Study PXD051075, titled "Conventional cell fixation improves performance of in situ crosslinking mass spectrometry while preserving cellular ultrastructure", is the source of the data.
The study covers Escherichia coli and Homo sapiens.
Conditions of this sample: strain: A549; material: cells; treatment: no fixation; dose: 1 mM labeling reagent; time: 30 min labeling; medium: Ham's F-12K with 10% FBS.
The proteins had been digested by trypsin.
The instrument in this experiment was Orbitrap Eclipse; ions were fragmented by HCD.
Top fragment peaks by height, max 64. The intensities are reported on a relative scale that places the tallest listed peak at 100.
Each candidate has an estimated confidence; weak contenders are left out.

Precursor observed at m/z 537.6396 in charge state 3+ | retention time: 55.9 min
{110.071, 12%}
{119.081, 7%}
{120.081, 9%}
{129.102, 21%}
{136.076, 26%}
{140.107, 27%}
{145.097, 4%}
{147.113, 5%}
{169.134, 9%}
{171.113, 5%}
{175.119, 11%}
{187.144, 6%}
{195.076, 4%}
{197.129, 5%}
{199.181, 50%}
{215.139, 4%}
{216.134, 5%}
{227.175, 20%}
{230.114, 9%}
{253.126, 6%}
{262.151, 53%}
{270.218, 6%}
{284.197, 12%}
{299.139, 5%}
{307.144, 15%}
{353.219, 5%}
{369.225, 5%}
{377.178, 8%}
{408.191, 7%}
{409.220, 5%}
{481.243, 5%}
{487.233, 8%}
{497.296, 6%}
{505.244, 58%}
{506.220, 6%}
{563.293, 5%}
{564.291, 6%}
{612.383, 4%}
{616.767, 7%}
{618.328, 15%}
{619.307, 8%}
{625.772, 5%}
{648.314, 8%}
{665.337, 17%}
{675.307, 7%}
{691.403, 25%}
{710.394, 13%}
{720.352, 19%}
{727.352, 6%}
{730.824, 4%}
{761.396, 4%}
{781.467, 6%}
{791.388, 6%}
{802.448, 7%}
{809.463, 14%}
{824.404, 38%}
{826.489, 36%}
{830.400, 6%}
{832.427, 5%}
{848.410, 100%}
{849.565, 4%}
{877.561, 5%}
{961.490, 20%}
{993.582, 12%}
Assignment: TQARPVGVK(+56.03)IPTC(+57.02)K
How sure: 0.90
PTMs: propionylation on K9 and carbamidomethylation on C13 | Molecular formula: C70H123N21O20S | Calculated monoisotopic mass: 1609.8974 Da | Bonds covered: 8 of 13 | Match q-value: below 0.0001 | Observed mass: 1609.897 Da | Order not shown by the fragments: T1-Q2, A3-G7
Peak labels:
505.244: y4
691.403: y12^2
129.102: y1-18
307.144: y2
618.328: y5
809.463: b8
710.394: b7
993.582: b9
230.114: b2
487.233: y4-18
802.448: y6
408.191: y3
253.126: y4^2
497.296: b9^2
781.467: a8
147.113: y1
353.219: internal PVGV